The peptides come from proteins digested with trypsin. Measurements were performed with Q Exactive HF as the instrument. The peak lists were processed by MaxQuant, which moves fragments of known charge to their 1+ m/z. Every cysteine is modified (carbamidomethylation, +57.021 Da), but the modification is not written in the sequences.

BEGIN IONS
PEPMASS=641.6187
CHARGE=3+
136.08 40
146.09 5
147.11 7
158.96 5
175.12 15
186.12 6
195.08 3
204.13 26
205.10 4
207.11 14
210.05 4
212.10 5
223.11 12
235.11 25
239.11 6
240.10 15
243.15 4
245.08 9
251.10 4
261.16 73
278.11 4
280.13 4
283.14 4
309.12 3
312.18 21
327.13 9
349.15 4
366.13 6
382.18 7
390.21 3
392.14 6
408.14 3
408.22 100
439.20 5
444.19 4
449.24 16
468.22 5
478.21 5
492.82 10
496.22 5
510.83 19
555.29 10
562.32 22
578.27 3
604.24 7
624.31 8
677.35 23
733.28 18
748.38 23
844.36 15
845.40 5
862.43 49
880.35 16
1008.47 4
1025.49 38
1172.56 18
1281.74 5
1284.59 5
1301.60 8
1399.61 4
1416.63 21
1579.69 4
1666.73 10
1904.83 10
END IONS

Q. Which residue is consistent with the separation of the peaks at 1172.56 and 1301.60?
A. A difference of 129.04 is observed; it matches glutamate (E), residue mass 129.04.

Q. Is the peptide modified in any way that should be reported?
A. No modification to report.

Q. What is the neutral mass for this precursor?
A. That works out to 1921.834 Da: (m/z − 1.00728) × 3.

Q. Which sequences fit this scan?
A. QQSYDEFYNADLHHR - 99%

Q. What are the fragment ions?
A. 136.08 is immonium Y, 175.12 is y1, 223.11 is SY-CO internal, 239.11 is b2-H2O, 240.10 is b2-NH3, 245.08 is DE internal, 251.10 is SY internal, 278.11 is YN internal, 312.18 is y2, 327.13 is b3-NH3, 349.15 is YNA internal, 366.13 is SYD internal, 392.14 is DEF internal, 408.14 is YDE internal, 449.24 is y3, 496.22 is FYNA internal, 562.32 is y4, 578.27 is y9-NH3²⁺, 604.24 is b5-H2O, 677.35 is y5, 733.28 is b6-H2O, 748.38 is y6, 845.40 is y7-NH3, 862.43 is y7, 880.35 is b7-H2O, 1008.47 is y8-NH3, 1025.49 is y8, 1172.56 is y9, 1301.60 is y10, 1399.61 is y11-NH3, 1416.63 is y11, 1579.69 is y12, 1666.73 is y13

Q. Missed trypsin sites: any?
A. No, none.

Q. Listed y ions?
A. y1, y2, y3, y4, y5, y6, y7, y8, y9, y10, y11, y12 and y13.